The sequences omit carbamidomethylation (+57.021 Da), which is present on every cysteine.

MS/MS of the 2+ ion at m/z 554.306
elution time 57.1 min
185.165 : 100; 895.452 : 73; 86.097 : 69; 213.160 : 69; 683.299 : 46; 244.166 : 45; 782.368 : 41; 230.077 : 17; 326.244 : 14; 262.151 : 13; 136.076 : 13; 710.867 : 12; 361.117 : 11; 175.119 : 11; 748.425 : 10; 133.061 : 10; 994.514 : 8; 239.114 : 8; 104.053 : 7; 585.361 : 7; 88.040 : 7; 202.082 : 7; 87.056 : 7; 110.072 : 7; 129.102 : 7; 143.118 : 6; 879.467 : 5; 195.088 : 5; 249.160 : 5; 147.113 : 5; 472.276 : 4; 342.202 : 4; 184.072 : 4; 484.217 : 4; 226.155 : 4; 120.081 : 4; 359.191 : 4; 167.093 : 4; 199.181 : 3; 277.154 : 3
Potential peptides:
1. LVLVEYESR: very high, 99%
Chemical formula: C50H82N12O16
Calculated monoisotopic mass: 1106.5972 Da
Matched intensity: 68%
Cleavages seen: 6 of 8
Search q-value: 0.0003
Residues whose order the peaks leave open: E5-E7
Fragment ions: {"185.165": "a2", "895.452": "y7", "86.097": "L/I immonium", "213.160": "b2", "683.299": "y5", "782.368": "y6", "326.244": "b3", "262.151": "y2", "136.076": "Y immonium", "175.119": "y1", "994.514": "y8", "342.202": "int LVE"}
Another precursor seems to contribute: NDMYIIDPK, charge 2, m/z 554.77; its peaks: y1 147.113, b2 230.077, y2 244.166, y3 359.191, b3 361.117, y4 472.276, y5 585.361, y6 748.425, y7 879.467

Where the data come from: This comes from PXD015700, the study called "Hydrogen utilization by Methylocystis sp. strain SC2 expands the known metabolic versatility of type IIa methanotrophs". The analysed material came from Methylocystis hydrogenophila. Conditions of this sample: strain: SC2; material: cells. Proteolytic enzyme: trypsin. The instrument in this experiment was Q Exactive.